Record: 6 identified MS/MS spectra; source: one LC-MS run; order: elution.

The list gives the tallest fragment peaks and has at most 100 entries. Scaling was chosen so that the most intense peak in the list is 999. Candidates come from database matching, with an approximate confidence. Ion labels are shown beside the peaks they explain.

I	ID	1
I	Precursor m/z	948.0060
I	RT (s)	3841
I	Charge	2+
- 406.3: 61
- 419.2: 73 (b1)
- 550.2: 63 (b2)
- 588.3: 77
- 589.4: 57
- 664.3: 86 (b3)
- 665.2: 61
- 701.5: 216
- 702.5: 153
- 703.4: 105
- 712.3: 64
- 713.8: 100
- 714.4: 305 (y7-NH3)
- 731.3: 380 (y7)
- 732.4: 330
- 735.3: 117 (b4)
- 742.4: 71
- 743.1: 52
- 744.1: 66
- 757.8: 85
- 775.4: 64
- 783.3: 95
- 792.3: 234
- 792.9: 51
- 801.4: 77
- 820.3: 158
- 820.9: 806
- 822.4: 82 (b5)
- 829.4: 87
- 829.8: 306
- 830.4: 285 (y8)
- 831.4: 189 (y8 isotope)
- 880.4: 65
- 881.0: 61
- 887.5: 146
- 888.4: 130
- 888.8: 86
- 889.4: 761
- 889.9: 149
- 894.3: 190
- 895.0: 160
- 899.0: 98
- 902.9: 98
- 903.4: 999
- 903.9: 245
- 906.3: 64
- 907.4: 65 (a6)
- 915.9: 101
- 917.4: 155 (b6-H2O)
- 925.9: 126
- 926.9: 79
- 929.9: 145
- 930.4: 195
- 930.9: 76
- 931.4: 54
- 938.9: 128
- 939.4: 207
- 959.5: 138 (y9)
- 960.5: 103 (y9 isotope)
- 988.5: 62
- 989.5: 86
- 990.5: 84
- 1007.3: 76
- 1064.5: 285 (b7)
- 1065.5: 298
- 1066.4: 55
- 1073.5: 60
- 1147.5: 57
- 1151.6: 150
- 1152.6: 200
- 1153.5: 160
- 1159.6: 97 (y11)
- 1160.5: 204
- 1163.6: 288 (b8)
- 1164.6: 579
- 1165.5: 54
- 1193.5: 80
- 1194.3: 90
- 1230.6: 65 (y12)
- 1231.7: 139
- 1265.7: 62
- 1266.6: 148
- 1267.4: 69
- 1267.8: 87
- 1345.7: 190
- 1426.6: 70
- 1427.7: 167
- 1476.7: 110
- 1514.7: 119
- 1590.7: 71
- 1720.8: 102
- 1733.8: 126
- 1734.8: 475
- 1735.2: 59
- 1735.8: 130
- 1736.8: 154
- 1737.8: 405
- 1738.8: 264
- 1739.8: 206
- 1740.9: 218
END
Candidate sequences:
1) [+304.2071]-NMNASIEVPTATSVR as its M+1 isotope	probable

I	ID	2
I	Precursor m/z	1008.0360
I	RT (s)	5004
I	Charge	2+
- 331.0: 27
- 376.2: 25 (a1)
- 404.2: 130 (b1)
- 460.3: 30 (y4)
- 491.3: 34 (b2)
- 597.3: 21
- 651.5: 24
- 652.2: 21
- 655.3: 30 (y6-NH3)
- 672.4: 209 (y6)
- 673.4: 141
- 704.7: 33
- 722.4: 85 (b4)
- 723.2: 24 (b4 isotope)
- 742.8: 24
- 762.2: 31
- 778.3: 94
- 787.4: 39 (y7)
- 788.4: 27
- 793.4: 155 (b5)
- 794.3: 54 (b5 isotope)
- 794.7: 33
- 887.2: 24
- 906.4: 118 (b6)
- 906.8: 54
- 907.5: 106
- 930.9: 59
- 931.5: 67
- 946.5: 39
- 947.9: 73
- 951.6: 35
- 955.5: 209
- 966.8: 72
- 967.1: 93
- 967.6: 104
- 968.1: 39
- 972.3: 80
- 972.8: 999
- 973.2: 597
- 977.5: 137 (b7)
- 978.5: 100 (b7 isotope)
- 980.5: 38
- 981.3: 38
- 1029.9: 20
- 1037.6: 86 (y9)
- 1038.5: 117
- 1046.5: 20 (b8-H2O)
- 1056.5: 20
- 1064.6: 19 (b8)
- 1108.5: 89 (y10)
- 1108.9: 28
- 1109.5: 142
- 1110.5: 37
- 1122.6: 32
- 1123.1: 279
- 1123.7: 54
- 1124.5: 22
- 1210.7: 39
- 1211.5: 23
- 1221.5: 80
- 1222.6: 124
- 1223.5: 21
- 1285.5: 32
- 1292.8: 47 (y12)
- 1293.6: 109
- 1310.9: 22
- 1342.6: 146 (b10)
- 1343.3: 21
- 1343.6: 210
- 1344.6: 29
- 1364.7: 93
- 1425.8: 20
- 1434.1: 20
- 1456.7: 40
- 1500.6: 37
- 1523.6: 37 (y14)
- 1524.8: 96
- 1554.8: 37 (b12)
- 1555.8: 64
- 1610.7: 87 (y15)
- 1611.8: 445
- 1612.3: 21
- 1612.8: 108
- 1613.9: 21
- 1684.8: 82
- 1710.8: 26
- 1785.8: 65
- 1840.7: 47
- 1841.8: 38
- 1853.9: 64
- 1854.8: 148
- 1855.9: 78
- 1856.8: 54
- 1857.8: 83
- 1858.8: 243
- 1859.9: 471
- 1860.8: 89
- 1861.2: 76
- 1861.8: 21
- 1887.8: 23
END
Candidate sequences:
1) [+304.2071]-VSC[+57.0215]AALASYDLVEGVR as its M+1 isotope	secure

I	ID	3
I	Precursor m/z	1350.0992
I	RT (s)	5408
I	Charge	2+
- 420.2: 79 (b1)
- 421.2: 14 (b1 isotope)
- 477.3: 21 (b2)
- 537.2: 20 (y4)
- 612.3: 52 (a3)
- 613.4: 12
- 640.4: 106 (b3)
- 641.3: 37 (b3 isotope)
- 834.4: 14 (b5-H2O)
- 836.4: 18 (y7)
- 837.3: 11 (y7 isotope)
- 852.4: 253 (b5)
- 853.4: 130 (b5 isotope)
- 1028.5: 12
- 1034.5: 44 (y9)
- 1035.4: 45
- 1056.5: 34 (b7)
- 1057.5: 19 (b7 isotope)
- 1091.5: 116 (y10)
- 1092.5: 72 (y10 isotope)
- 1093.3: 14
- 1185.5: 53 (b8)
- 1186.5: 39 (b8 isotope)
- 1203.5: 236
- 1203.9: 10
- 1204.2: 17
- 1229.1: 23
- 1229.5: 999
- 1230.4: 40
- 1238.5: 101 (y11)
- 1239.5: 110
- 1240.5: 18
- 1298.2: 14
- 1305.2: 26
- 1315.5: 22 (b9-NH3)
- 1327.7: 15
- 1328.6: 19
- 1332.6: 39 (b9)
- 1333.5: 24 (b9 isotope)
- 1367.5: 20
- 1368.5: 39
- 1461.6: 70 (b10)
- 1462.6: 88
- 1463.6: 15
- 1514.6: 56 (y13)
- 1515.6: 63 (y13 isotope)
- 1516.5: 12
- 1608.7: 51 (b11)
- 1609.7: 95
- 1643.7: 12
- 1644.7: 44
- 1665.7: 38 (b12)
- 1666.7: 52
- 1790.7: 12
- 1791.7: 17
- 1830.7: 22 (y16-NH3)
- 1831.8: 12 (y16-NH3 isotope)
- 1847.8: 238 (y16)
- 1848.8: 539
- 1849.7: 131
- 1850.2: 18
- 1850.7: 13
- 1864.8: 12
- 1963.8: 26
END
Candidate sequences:
1) [+304.2071]-N[+0.9840]GYPDGFEFEFGPTGLESC[+57.0215]DR	secure

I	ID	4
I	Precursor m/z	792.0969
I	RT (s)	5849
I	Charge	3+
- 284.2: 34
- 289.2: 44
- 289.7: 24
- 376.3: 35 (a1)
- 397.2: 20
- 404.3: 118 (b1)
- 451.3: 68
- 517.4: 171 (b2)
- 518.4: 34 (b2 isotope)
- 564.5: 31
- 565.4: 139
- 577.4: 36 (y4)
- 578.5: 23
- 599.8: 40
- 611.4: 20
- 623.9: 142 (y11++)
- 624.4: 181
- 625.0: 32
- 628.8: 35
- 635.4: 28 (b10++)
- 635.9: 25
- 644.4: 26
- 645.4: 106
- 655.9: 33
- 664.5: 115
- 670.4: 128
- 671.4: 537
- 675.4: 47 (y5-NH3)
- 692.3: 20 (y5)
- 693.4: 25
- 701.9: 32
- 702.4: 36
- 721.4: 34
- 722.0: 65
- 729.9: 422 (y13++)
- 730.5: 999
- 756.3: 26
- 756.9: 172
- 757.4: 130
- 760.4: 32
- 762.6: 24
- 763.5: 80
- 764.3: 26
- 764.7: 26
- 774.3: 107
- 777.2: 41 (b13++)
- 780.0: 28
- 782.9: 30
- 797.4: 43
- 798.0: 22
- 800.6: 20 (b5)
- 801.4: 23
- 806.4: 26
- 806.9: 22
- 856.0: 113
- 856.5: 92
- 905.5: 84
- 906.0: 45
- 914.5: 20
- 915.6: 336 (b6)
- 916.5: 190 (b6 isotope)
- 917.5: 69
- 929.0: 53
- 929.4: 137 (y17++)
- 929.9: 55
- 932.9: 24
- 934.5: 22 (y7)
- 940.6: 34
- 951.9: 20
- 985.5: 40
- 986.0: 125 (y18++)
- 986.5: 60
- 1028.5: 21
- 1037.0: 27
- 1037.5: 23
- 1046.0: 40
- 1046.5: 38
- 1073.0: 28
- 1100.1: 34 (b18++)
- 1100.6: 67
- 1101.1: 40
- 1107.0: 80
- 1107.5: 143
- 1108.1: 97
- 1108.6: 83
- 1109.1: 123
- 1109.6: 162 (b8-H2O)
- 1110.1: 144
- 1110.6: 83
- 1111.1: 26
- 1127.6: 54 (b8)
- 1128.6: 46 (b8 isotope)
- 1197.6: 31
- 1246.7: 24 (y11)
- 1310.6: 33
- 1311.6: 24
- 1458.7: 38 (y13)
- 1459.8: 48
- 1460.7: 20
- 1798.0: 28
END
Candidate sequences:
1) [+304.2071]-VLPGEDPDAAAVLEDVFRR as its M+1 isotope	secure

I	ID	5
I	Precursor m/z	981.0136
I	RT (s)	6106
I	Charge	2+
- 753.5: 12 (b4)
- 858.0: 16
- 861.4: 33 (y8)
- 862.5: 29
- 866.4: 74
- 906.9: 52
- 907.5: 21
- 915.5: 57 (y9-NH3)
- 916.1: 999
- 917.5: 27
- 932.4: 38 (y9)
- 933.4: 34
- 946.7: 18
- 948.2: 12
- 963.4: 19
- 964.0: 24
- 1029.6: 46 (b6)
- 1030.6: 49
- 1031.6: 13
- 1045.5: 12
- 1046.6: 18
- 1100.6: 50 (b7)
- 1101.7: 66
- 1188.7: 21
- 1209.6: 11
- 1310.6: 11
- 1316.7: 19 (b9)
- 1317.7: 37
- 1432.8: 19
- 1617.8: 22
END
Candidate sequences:
1) [+304.2071]-SFLTYIASEDGQNVL	probable

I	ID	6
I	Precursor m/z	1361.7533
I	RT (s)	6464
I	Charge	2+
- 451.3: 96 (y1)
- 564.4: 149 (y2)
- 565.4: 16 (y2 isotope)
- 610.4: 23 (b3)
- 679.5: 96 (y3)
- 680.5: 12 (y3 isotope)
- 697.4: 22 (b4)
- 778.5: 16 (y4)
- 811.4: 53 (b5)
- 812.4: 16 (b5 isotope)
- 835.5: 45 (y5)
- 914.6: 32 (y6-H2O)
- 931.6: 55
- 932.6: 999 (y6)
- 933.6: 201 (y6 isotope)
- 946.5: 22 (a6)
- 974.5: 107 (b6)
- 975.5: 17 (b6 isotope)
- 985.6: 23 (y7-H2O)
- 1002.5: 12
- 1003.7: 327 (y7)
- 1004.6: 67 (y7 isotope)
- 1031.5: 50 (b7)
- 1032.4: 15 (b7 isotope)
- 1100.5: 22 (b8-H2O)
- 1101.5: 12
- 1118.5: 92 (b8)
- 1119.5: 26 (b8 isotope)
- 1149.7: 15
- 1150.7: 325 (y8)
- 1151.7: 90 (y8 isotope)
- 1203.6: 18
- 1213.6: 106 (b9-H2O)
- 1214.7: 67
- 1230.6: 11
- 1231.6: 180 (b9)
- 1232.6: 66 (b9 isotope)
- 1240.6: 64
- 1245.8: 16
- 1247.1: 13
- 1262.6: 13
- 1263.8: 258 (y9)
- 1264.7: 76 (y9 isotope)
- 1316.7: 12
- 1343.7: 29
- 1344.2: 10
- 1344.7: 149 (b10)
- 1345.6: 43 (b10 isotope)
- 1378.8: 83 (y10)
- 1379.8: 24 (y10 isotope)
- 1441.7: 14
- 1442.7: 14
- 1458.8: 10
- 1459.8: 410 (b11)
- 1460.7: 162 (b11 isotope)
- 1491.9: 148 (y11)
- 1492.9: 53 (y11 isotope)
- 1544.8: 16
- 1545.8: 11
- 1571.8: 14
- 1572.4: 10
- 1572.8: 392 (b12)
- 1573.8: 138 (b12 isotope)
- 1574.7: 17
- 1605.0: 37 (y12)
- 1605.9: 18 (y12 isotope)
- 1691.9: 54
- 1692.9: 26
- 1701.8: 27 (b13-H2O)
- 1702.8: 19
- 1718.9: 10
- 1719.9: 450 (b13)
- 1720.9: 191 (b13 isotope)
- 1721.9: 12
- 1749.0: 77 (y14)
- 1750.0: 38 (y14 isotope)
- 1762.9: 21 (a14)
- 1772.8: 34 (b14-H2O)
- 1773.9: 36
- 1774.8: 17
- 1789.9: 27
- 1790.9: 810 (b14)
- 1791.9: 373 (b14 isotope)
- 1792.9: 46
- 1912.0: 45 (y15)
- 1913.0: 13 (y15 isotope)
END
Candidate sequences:
1) [+304.2071]-ASFSNYGSILDIFAPGVN[+0.9840]IK[+304.2071]	secure

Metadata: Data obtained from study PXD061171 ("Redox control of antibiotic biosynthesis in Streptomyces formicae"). The sample derives from Streptomyces formicae. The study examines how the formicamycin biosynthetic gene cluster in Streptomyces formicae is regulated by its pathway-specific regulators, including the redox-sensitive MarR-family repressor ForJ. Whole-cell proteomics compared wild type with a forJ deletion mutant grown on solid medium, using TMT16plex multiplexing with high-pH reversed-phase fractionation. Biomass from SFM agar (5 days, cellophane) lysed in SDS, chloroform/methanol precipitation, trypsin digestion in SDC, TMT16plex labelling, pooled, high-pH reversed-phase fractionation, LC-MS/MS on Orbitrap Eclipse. Conditions of this sample: material: whole-cell biomass; medium: SFM agar; time: 5 days growth. Digestion was done with trypsin. Spectra were acquired by CID fragmentation; the instrument was Orbitrap Eclipse. Low-resolution MS/MS; allow 0.5 m/z on fragment masses.